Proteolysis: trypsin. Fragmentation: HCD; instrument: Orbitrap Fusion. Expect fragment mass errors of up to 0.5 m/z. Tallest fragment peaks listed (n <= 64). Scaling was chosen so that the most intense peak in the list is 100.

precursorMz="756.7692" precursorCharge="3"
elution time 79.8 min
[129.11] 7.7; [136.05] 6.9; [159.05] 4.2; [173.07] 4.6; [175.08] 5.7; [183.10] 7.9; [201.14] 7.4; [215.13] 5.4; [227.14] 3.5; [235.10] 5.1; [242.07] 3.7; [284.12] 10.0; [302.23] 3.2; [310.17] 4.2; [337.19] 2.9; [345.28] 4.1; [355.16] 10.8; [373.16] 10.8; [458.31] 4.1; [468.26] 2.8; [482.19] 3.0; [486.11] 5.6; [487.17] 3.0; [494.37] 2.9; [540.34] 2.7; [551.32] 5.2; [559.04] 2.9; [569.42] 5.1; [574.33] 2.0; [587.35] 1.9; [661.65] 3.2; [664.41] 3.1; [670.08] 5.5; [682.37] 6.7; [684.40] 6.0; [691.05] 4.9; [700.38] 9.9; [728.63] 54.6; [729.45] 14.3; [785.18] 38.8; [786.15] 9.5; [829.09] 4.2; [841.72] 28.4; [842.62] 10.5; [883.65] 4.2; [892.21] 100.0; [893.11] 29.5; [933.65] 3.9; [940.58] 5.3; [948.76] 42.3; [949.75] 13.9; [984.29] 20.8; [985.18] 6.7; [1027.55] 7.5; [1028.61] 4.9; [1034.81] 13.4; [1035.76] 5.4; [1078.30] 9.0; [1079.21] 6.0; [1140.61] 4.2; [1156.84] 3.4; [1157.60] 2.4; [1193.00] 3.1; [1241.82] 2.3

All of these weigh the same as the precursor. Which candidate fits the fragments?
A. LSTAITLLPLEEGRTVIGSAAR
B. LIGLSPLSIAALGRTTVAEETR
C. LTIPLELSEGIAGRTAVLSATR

It is A, LSTAITLLPLEEGRTVIGSAAR. The counts of b and y ions that match are 20 for A, 6 for B and 4 for C.

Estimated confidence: 0.99
Ion assignments:
173.07	a2
175.08	y1
183.10	b2-H2O
201.14	b2
284.12	b3-H2O
302.23	b3
337.19	y7++
355.16	b4-H2O
373.16	b4
468.26	b5-H2O
494.37	y10++
559.04	y11++
574.33	y6
587.35	b6
670.08	b13++
682.37	b7-H2O
700.38	b7
728.63	y14++
785.18	y15++
841.72	y16++
892.21	y17++
948.76	y18++
984.29	y19++
1034.81	y20++
1078.30	y21++